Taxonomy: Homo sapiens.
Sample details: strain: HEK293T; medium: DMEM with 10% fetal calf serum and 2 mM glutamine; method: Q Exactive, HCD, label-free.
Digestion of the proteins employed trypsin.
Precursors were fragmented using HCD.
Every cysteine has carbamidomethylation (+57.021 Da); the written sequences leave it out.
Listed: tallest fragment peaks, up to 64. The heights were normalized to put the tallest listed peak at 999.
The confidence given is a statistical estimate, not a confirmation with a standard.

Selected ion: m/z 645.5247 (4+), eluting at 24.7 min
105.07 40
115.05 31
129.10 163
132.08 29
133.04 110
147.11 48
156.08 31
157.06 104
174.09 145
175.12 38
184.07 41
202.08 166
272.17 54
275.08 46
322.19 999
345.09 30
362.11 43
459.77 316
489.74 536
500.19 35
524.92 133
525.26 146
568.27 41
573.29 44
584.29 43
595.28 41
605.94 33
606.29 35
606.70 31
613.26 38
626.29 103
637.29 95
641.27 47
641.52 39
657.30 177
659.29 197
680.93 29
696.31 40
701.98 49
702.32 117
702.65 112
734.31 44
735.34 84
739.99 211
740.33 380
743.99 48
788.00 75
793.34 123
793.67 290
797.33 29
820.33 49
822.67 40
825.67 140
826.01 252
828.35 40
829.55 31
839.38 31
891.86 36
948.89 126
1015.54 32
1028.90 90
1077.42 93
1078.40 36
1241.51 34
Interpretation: NSCNQCNEPRPEDSRPSGGDFR
Conf.: strong, 90%
Modified residues: only the fixed ones | Calculated monoisotopic mass: 2578.0673 Da | Bond coverage: 10 of 21 | From protein: TATA-binding protein-associated factor 2N (TAF15, Q92804) | Protein's organism: Homo sapiens | Order not fixed by the main ion series: N1-S2, N7-E8, P9-D13, S14-R15, P16-D20
Marked peaks:
105.07 40 unassigned
115.05 31 internal GG
129.10 163 unassigned
132.08 29 unassigned
133.04 110 imm C(cam)
147.11 48 unassigned
156.08 31 unassigned
157.06 104 unassigned
174.09 145 a2
175.12 38 y1
184.07 41 b2-18
202.08 166 b2
272.17 54 unassigned
275.08 46 internal CN
322.19 999 y2
345.09 30 b3-17
362.11 43 b3
459.77 316 unassigned
489.74 536 y9^2
500.19 35 unassigned
524.92 133 y14^3
525.26 146 y14^3 iso1
568.27 41 unassigned
573.29 44 unassigned
584.29 43 unassigned
595.28 41 internal PRPED
605.94 33 y16^3
606.29 35 unassigned
606.70 31 unassigned
613.26 38 unassigned
626.29 103 unassigned
637.29 95 unassigned
641.27 47 precursor-17^4
641.52 39 precursor-17^4 iso1
657.30 177 unassigned
659.29 197 y17^3
680.93 29 unassigned
696.31 40 unassigned
701.98 49 y18^3
702.32 117 unassigned
702.65 112 unassigned
734.31 44 unassigned
735.34 84 y7
739.99 211 y19^3
740.33 380 y19^3 iso1
743.99 48 unassigned
788.00 75 unassigned
793.34 123 y20^3
793.67 290 y20^3 iso1
797.33 29 unassigned
820.33 49 unassigned
822.67 40 unassigned
825.67 140 unassigned
826.01 252 unassigned
828.35 40 unassigned
829.55 31 unassigned
839.38 31 unassigned
891.86 36 unassigned
948.89 126 unassigned
1015.54 32 unassigned
1028.90 90 unassigned
1077.42 93 unassigned
1078.40 36 unassigned
1241.51 34 unassigned